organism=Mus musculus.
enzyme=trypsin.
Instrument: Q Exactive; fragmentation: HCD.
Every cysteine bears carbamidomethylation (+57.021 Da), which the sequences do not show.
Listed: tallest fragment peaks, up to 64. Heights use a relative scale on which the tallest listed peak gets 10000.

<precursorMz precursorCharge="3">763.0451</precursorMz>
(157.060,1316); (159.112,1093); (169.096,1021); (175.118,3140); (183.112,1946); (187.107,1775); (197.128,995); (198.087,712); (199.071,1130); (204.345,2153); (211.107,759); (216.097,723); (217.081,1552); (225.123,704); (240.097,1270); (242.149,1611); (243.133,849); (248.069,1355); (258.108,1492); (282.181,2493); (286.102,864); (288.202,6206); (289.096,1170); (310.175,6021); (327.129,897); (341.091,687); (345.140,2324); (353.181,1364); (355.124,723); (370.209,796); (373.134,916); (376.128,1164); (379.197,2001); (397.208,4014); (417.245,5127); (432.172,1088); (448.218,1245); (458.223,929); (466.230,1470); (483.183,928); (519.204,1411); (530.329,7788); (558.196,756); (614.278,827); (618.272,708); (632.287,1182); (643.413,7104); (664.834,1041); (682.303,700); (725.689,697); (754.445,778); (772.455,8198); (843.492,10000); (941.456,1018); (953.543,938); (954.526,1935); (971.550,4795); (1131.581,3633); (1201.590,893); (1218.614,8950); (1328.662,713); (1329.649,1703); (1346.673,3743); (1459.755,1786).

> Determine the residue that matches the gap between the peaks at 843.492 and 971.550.
The separation is 128.058, consistent with glutamine (Q) at residue mass 128.059.

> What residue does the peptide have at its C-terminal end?
R, that is, arginine.

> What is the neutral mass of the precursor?
In daltons, 2286.113, from (m/z − 1.00728) × 3.

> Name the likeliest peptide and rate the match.
  [Gln->pyro-Glu]-QVVSSSEQLQSCQAEIIELR - very high

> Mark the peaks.
159.11: internal VS-CO
169.10: internal VS-H2O
175.12: y1
183.11: a2
187.11: internal VS
198.09: internal QS-H2O
199.07: internal SE-H2O
211.11: b2
216.10: internal QS
217.08: internal SE
225.12: internal EI-H2O
240.10: internal EQ-H2O
242.15: internal QL
243.13: internal EI
248.07: internal SC
258.11: internal EQ
282.18: a3
288.20: y2
289.10: internal CQ
310.18: b3
327.13: internal SEQ-H2O
345.14: internal SEQ
370.21: internal QLQ
376.13: internal QSC
379.20: b4-H2O
397.21: b4
417.25: y3
432.17: internal SSEQ
458.22: internal SEQL
466.23: b5-H2O
530.33: y4
643.41: y5
664.83: y11-H2O++
682.30: b7-H2O
754.45: y6-H2O
772.46: y6
843.49: y7
941.46: b9
953.54: y8-H2O
954.53: y8-NH3
971.55: y8
1131.58: y9
1201.59: y10-NH3
1218.61: y10
1328.66: y11-H2O
1329.65: y11-NH3
1346.67: y11
1459.76: y12